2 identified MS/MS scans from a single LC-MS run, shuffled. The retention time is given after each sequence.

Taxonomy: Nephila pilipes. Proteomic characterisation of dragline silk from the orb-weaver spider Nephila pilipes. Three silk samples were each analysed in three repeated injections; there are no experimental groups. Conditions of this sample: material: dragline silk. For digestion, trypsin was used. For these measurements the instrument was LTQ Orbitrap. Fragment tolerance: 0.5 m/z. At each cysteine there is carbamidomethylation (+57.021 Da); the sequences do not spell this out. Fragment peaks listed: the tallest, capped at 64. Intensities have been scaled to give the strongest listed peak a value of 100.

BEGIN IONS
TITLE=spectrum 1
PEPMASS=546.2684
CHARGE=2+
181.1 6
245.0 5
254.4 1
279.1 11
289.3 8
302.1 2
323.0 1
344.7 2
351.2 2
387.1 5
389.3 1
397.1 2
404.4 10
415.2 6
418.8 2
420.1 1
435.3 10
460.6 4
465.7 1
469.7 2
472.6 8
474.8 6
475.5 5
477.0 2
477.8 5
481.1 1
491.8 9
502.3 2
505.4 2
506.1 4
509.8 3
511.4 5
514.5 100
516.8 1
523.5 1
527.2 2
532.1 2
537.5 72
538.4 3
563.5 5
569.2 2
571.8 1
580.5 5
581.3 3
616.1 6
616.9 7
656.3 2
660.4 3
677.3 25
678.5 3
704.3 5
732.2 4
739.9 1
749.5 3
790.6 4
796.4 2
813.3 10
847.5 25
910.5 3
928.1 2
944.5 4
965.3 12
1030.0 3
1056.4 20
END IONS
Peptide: M[Oxidation]PGINQRPY (fairly high) or MP[Oxidation]GINQRPY (very low)
Peak labels, taking the likeliest candidate:
ion	m/z
y2 +PY	279.1
y3 +R	435.3
y5 +NQ	677.3
y6 +I	790.6
y7 +G	847.5
y8 +P	944.5
b2 +M[Oxidation]P	245.0
b4 +GI	415.2
b7 +NQR	813.3
b8 +P	910.5
y5-NH3	660.4
b4-H2O	397.1
b7-NH3	796.4
prec-H2O^2	537.5
y5 iso1	678.5
tR = 36.2 min

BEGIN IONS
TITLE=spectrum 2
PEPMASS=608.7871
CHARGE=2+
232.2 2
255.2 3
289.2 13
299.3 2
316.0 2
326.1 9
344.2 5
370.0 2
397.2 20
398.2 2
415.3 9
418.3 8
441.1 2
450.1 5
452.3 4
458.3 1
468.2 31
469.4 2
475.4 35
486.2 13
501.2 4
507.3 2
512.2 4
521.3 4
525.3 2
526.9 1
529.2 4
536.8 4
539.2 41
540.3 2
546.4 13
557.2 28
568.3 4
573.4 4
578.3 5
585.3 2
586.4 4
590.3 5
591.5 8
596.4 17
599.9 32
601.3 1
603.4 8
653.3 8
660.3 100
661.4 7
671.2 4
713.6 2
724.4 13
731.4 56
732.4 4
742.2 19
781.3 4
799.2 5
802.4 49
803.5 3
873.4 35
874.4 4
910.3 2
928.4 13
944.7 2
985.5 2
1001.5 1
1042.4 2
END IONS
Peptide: SGAGAAAAGGAGEGGR (high)
Peak labels:
ion	m/z
y2 +GR	232.2
y3 +G	289.2
y4 +E	418.3
y5 +G	475.4
y6 +A	546.4
y7 +G	603.4
y8 +G	660.3
y9 +A	731.4
y10 +A	802.4
y11 +A	873.4
y13^2 +GA	501.2
y14^2 +A	536.8
b5	344.2
b6 +A	415.3
b7 +A	486.2
b8 +A	557.2
b10 +GG	671.2
b11 +A	742.2
b12 +G	799.2
b13 +E	928.4
b14 +G	985.5
y7-H2O	585.3
b4-H2O	255.2
b5-H2O	326.1
b6-H2O	397.2
b7-H2O	468.2
b8-H2O	539.2
b9-H2O	596.4
b10-H2O	653.3
b11-H2O	724.4
b12-H2O	781.3
b13-H2O	910.3
prec-H2O^2	599.9
b6-H2O iso1	398.2
b7-H2O iso1	469.4
b8-H2O iso1	540.3
y8 iso1	661.4
y9 iso1	732.4
y10 iso1	803.5
y11 iso1	874.4
tR = 21.2 min